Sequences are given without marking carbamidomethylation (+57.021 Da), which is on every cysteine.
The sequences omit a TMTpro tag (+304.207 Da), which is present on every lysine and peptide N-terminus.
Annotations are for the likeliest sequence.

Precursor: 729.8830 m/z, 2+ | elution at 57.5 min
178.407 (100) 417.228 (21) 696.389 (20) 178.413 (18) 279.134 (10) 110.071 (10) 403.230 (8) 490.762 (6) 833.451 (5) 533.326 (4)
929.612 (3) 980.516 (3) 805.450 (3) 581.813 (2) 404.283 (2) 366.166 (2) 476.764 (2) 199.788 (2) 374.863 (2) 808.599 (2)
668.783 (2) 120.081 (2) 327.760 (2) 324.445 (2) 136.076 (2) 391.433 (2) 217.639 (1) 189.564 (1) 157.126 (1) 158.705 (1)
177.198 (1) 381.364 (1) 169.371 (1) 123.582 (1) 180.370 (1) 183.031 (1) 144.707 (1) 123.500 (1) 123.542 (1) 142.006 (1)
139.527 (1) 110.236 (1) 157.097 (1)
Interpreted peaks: immonium H at 110.071; immonium F at 120.081; immonium Y at 136.076; y2 at 279.134; y3 at 366.166; b1 at 404.283; b4(2+) at 417.228; b5(2+) at 490.762; b2 at 533.326; b7-H2O(2+) at 581.813; b3 at 696.389; a4 at 805.450; b4 at 833.451; b5 at 980.516
Candidate: VEYHFLSPY (confident)
Molecular formula: C65[13C]7H100N12[15N]2O18 | Monoisotopic mass: 1457.7516 Da | Precursor mass error: -0.1 ppm | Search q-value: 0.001 | Source protein: Transferrin receptor protein 1 (TFRC, P02786) | Position in protein: 681-689 | Measured neutral mass: 1457.751 Da | Residues whose order the peaks leave open: P8-Y9

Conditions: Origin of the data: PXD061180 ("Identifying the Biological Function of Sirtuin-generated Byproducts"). The analysed material came from Homo sapiens. Conditions of this sample: strain: HCT116; material: cell lysate; extract: soluble fraction after 48-58 °C heat gradient; multiplexed treatments: water control, O-acetyl-ADP-ribose, ADP-ribose, nicotinamide, NAD, AMP (1 mM each). The proteins were cleaved with trypsin. Run on Orbitrap Fusion Lumos, fragmented with HCD.